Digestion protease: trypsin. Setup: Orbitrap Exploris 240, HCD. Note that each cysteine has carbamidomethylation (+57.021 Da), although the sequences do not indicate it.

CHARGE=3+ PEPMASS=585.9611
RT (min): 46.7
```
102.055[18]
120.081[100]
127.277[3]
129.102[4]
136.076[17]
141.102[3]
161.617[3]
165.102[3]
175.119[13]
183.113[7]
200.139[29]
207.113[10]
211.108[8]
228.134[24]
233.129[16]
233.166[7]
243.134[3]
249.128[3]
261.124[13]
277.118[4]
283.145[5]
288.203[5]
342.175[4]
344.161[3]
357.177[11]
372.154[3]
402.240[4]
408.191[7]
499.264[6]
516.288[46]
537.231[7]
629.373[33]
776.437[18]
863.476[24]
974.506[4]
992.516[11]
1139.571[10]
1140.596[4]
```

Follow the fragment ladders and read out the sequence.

Since the precursor at m/z 585.9611 has charge 3+, its neutral mass is 1754.861 Da.

y-ion series, C-terminus onward, starting at 19.018 (water plus a proton):
y1 175.119: +156.101 = R
y2 288.203: +113.084 = L/I
y3 402.240: +114.037 = N
y4 516.288: +114.048 = N
y5 629.373: +113.085 = L/I
y6 776.437: +147.064 = F
y7 863.476: +87.039 = S
y8 992.516: +129.040 = E
y9 1139.571: +147.055 = F
Between the last y ion and the whole peptide (MH+): 616.30 = a stretch that the mass alone does not identify

b-ion series, N-terminus onward, starting at 1.007 (a proton):
b2 228.134: +227.127 = a gap, perhaps A + R, or L/I + N, or Q + V
b3 357.177: +129.043 = E

Given the precursor mass, the b ion at 357.177 and the y ion at 1139.571 break bonds that are 260.13 apart: a gap, perhaps L/I + M(+15.99), or P + Y

So far the sequence reads <gap 227.127>E<gap 260.13>FESFLNNLR, with masses in place of the unread parts. Leu and Ile weigh the same, so both are written L.

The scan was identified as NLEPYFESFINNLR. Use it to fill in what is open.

NL weighs 227.127, for the gap of 227.127.
PY weighs 260.116, for the gap of 260.13.
Its calculated mass is 1754.863 Da, and the precursor gives 1754.861.

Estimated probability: 0.99
Labelled peaks: 175.12: y1 +R, 288.20: y2 +L, 402.24: y3 +N, 516.29: y4 +N, 629.37: y5 +I, 776.44: y6 +F, 863.48: y7 +S, 992.52: y8 +E, 1139.57: y9 +F, 228.13: b2 +NL, 357.18: b3 +E, 499.26: y4-NH3, 974.51: y8-H2O, 211.11: b2-NH3, 200.14: a2, 233.13: int. PY-CO, 243.13: int. LE, 261.12: int. PY, 277.12: int. FE, 342.18: int. INN, 408.19: int. PYF, 537.23: int. EPYF, 102.06: Imm-E, 120.08: Imm-F, 136.08: Imm-Y